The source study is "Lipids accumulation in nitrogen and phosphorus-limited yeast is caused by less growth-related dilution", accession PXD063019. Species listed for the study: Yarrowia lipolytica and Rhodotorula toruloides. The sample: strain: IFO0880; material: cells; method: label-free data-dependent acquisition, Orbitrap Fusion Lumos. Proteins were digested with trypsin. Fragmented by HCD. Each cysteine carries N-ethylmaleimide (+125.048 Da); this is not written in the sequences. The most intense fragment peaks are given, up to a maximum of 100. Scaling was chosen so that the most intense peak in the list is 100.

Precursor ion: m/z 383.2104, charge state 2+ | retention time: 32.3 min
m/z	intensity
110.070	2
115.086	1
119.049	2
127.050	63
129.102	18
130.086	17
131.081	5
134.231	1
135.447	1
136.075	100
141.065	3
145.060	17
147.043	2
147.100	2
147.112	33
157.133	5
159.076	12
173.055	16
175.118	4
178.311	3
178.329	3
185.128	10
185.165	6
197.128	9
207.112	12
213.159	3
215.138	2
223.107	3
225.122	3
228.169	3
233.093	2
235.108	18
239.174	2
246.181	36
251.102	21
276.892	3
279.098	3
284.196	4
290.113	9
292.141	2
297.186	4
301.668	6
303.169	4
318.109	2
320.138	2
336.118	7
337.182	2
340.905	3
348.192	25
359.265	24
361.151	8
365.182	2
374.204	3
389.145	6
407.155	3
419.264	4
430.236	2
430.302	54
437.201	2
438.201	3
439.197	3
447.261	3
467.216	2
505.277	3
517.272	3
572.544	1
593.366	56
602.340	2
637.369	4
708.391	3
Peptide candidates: {"GDYALVK": 0.99}
Error: -0.8 ppm; Matched intensity: 72%; Bond coverage: 6 of 6; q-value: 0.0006; Observed mass: 764.406 Da; Residues whose order the peaks leave open: none
Identified fragments: 147.112 y1, 246.181 y2, 359.265 y3, 430.302 y4, 593.366 y5, 297.186 y5^2, 708.391 y6, 173.055 b2, 336.118 b3, 407.155 b4, 129.102 y1-H2O, 130.086 y1-NH3, 228.169 y2-H2O, 318.109 b3-H2O, 389.145 b4-H2O, 145.060 a2, 374.204 precursor-H2O^2, 157.133 int. AL-CO, 185.128 int. AL, 185.165 int. LV-CO, 207.112 int. YA-CO, 213.159 int. LV, 235.108 int. YA, 251.102 int. DY-CO, 279.098 int. DY, 284.196 int. ALV, 348.192 int. YAL, 447.261 int. YALV, 136.075 imm. Y